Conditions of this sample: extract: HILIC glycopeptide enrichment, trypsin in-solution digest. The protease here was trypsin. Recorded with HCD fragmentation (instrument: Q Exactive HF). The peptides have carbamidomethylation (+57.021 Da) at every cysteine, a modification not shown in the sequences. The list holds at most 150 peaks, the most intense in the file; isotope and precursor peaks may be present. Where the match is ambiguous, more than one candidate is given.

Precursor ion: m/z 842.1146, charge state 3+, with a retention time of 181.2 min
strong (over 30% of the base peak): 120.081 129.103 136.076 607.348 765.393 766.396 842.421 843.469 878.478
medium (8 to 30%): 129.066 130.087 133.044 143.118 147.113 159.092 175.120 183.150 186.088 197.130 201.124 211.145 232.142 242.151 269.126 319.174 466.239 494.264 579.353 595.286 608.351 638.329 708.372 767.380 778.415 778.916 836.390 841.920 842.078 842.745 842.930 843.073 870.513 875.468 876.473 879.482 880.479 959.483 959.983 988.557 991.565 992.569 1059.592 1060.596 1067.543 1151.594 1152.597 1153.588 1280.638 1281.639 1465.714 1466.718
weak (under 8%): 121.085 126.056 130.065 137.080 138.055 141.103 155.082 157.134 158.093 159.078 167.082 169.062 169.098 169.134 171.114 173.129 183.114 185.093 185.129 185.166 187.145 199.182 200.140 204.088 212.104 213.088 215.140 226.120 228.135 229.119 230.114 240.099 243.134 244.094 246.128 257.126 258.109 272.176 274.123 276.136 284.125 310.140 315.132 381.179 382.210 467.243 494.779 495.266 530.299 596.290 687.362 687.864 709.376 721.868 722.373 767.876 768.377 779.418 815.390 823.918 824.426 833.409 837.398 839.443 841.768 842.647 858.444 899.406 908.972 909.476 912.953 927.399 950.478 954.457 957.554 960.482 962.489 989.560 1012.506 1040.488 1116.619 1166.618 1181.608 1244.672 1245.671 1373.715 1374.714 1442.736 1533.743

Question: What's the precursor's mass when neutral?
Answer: Mass (neutral) 2523.322 Da, computed as (m/z − 1.00728) × 3.

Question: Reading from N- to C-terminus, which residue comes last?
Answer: Arginine, R.

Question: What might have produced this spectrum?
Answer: LPPDALPGNLAGQECILGLEFSGR, probability 95%

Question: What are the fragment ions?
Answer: imm F at 120.08; imm F iso1 at 121.09; internal AG at 129.07; imm C(cam) at 133.04; internal LG-CO at 143.12; internal PG at 155.08; internal AL-CO at 157.13; y(1)-NH3 at 158.09; internal LG at 171.11; y(1) at 175.12; a(2) at 183.15; internal PD-CO at 185.09; internal AL at 185.13; internal GQ at 186.09; internal NL-CO at 200.14; b(2) at 211.15; internal PD at 213.09; internal LE-CO at 215.14; internal NL at 228.14; internal QE-CO at 230.11; y(2) at 232.14; internal QE-H2O at 240.10; internal LAG at 242.15; internal LE at 243.13; internal CI-CO at 246.13; internal AGQ at 257.13; internal QE at 258.11; internal PGN at 269.13; internal CI at 274.12; internal PDA at 284.13; internal PPD at 310.14; internal GQE at 315.13; y(3) at 319.17; internal PPDA at 381.18; internal LPGN at 382.21; y(4) at 466.24; y(4) iso1 at 467.24; b(5) at 494.26; b(5) iso1 at 495.27; a(6) at 579.35; y(5) at 595.29; y(5) iso1 at 596.29; b(6) at 607.35; b(6) iso1 at 608.35; y(6) at 708.37; y(6) iso1 at 709.38; y(7) at 765.39; y(7) iso1 at 766.40; b(9)-NH3 at 858.44; b(9) at 875.47; b(9) iso1 at 876.47; y(8) at 878.48; y(8) iso1 at 879.48; y(8) iso2 at 880.48; y(18)-H2O++ at 950.48; y(18)++ at 959.48; y(18)++ iso1 at 959.98; y(18)++ iso2 at 960.48; b(10) at 988.56; b(10) iso1 at 989.56; y(9) at 991.57; y(9) iso1 at 992.57; b(11) at 1059.59; b(11) iso1 at 1060.60; b(12) at 1116.62; y(10) at 1151.59; y(10) iso1 at 1152.60; b(13) at 1244.67; b(13) iso1 at 1245.67; y(11) at 1280.64; y(11) iso1 at 1281.64; b(14) at 1373.72; b(14) iso1 at 1374.71; y(13) at 1465.71; y(13) iso1 at 1466.72; b(15) at 1533.74

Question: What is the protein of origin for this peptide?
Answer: Fatty acid synthase (A0A8R2R2F9), residues 1475 to 1498.

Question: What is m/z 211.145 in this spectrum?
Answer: m/z 211.145 is b(2): the first 2 residues (LP), charge 1+.

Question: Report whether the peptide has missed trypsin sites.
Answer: It has none.